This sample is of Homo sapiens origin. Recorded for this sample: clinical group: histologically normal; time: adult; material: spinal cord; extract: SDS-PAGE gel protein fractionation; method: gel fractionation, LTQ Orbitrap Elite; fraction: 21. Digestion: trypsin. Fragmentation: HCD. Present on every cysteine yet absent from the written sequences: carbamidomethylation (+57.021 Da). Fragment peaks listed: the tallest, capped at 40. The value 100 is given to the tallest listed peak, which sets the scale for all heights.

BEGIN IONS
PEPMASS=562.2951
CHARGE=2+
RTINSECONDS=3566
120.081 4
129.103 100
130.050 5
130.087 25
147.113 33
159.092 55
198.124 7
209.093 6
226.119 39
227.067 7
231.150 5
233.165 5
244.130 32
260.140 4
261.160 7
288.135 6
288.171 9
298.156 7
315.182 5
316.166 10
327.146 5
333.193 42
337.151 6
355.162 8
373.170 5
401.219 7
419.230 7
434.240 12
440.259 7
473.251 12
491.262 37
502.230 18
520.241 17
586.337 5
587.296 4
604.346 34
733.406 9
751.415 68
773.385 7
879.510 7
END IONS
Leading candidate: [Carbamyl]-SNKFLGTWK
Probability correct: 90%
Elemental formula: C52H78N14O14
Monoisotopic mass: 1122.5822 Da
Error: -5.8 ppm
Intensity explained: 72%
Source protein: Myelin P2 protein (PMP2, P02689)
Observed mass: 1122.576 Da
Order taken from the database: S1-N2
Identified fragments:
Imm-F	120.081
y1-H2O	129.103
y1-NH3	130.087
y1	147.113
Imm-W	159.092
int. FL-CO	233.165
int. TW-CO	260.140
int. FL	261.160
int. TW	288.135
y2-H2O	315.182
y2-NH3	316.166
y2	333.193
int. FLGT	419.230
y3	434.240
y7(2+)	440.259
y4-H2O	473.251
y4	491.262
y5-H2O	586.337
y5	604.346
y6-H2O	733.406
y6	751.415
y7	879.510